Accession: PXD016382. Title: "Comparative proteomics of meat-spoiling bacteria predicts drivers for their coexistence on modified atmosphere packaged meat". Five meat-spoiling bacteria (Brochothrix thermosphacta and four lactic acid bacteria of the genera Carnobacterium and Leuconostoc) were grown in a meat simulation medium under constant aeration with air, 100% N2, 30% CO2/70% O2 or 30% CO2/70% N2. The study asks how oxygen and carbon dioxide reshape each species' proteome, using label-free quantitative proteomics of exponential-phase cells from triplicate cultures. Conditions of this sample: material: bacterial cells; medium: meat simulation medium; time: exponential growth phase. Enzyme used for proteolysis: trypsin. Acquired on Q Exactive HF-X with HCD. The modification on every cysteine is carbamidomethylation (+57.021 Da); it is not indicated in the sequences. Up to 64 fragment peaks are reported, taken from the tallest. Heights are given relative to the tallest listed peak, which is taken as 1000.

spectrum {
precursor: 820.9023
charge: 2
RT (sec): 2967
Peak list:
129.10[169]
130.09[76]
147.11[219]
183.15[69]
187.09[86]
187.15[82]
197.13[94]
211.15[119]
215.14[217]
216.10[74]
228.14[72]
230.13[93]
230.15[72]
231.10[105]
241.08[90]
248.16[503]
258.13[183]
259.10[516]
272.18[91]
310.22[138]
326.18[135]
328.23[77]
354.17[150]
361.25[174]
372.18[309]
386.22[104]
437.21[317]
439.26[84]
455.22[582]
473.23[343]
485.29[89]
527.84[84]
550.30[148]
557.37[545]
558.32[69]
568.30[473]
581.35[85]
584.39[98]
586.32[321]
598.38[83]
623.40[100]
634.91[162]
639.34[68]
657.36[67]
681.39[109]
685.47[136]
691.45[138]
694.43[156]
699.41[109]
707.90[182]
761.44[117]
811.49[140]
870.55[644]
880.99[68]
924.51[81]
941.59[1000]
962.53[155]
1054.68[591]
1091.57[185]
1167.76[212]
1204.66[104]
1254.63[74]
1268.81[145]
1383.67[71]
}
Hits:
#1 AWENDTYYIVNPR (confidence 90%)
Modified residues: none | Elemental formula: C75H105N19O23 | Share of listed intensity explained: 9% | Bonds covered: 8 of 12 | Precursor neutral mass: 1639.790 Da | Stretches of unproven order: A1-W2, N4-T6, P12-R13
Assigned peaks: 230.13 [a2], 258.13 [b2], 272.18 [y2], 386.22 [y3], 485.29 [y4], 581.35 [y5-NH3], 598.38 [y5], 761.44 [y6], 924.51 [y7], 1254.63 [y10], 1383.67 [y11]
Probable second peptide in the scan: VGAPLIEGATVTGTVEK [z=2] - 147.11 [y1], 228.14 [b3], 962.53 [y10], 1091.57 [y11], 1204.66 [y12]